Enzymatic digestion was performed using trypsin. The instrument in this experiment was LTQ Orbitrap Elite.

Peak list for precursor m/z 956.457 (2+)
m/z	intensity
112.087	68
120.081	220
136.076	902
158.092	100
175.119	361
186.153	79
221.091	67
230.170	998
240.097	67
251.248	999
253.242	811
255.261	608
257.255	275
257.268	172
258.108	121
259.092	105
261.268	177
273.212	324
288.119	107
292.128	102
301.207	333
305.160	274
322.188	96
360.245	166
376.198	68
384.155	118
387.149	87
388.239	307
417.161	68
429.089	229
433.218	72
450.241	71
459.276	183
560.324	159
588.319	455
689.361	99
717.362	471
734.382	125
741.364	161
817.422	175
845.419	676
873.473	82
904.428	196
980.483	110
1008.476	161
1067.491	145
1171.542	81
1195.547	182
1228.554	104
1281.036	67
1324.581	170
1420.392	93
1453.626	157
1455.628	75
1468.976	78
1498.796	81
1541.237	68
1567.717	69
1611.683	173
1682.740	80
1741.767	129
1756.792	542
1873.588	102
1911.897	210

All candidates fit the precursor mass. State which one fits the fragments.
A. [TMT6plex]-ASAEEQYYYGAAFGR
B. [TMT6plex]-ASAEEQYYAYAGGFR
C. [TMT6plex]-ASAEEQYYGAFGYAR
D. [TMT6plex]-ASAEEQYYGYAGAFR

Selected: D, [TMT6plex]-ASAEEQYYGYAGAFR. Ion types: b and y; matched: 17 for A, 17 for B, 17 for C and 19 for D.

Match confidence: 0.99
Annotation: 230.170 [intact tag]; 136.076 [imm Y]; 845.419 [b(6)]; 717.362 [b(5)]; 588.319 [b(4)]; 175.119 [y(1)]; 301.207 [b(1)]; 273.212 [a(1)]; 388.239 [b(2)]; 305.160 [y(2)-17]; 120.081 [imm F]; 1911.897 [parent]; 904.428 [y(8)]; 459.276 [b(3)]; 1195.547 [y(10)]; 817.422 [a(6)]; 1611.683 [y(14)]; 1324.581 [y(11)]; 360.245 [a(2)]; 741.364 [y(7)]; 1008.476 [b(7)]; 560.324 [a(4)]; 1453.626 [y(12)]; 1067.491 [y(9)]; 258.108 [EQ internal]; 384.155 [YYG internal]; 980.483 [a(7)]; 288.119 [SAE internal]; 259.092 [EE internal]; 1228.554 [b(9)]; 292.128 [QY internal]; 158.092 [y(1)-17]; 689.361 [a(5)]; 322.188 [y(2)]; 387.149 [EEQ internal]; 1171.542 [b(8)]; 433.218 [y(4)-17]; 450.241 [y(4)]; 112.087 [imm R-17]; 417.161 [SAEE internal]; 376.198 [y(3)-17]; 221.091 [YG internal]; 240.097 [EQ-18 internal]